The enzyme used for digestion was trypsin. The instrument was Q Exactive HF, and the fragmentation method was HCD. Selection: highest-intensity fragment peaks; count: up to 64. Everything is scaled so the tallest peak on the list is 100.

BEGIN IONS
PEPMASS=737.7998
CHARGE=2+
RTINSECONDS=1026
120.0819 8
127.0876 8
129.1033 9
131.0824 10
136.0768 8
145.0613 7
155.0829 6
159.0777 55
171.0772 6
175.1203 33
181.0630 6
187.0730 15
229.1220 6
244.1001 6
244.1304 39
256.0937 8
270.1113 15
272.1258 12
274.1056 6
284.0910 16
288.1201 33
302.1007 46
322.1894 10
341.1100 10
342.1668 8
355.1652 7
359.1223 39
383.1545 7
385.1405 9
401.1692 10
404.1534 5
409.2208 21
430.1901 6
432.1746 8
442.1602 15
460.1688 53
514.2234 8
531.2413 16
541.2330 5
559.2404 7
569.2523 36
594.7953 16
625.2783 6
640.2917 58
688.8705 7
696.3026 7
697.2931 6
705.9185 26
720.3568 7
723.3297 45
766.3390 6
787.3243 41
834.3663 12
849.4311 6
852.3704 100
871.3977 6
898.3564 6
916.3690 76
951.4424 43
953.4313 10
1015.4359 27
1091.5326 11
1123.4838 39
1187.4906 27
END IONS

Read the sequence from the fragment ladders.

The precursor ion (m/z 737.7998, charge 2+) has a neutral mass of 1473.585 Da.

Start at 19.018 (water plus a proton) and follow the y series from the C-terminus:
y1 175.1203: +156.1025 = R
y2 322.1894: +147.0691 = F
y3 409.2208: +87.0314 = S
y4 569.2523: +160.0315 = C(+57.02)
y5 640.2917: +71.0394 = A
y6 787.3243: +147.0326 = M(+15.99)
y7 916.3690: +129.0447 = E
y8 1015.4359: +99.0669 = V
y9 1187.4906: +172.0547 = D(+57.02)
Difference between MH+ and the last y ion: 287.10 = a gap (residues unknown)

Reading the b ions from the N-terminus, with a proton (1.007) as the start:
b2 159.0777: +158.0704 = a gap that may be A + S, or G + T (this step gives no order)
b3 288.1201: +129.0424 = E
b4 460.1688: +172.0487 = D(+57.02)
b5 559.2404: +99.0716 = V

The steps fix {158.0704}ED(cam)VEM(ox)AC(cam)SFR, where a mass stands for residues that they leave open.

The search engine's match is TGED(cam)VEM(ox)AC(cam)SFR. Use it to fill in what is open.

TG weighs 158.069, for the gap of 158.0704.
Its calculated mass is 1473.586 Da, and the precursor gives 1473.585.

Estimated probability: 90%
Peak annotations: imm(F) (120.0819) | a2 (131.0824) | b2 (159.0777) | y1 (175.1203) | int GE (187.0730) | int D(cam)V-CO (244.1304) | b3-H2O (270.1113) | int D(cam)V (272.1258) | int ED(cam)-CO (274.1056) | int ED(cam)-H2O (284.0910) | b3 (288.1201) | int ED(cam) (302.1007) | y2 (322.1894) | int GED(cam)-H2O (341.1100) | int GED(cam) (359.1223) | int ED(cam)V-H2O (383.1545) | int ED(cam)V (401.1692) | y3 (409.2208) | a4 (432.1746) | b4-H2O (442.1602) | b4 (460.1688) | a5 (531.2413) | b5-H2O (541.2330) | b5 (559.2404) | y4 (569.2523) | y5 (640.2917) | y6-CH4SO (723.3297) | y6 (787.3243) | y7-CH4SO (852.3704) | y7-H2O (898.3564) | y7 (916.3690) | y8-CH4SO (951.4424) | y8 (1015.4359) | y9-CH4SO (1123.4838) | y9 (1187.4906)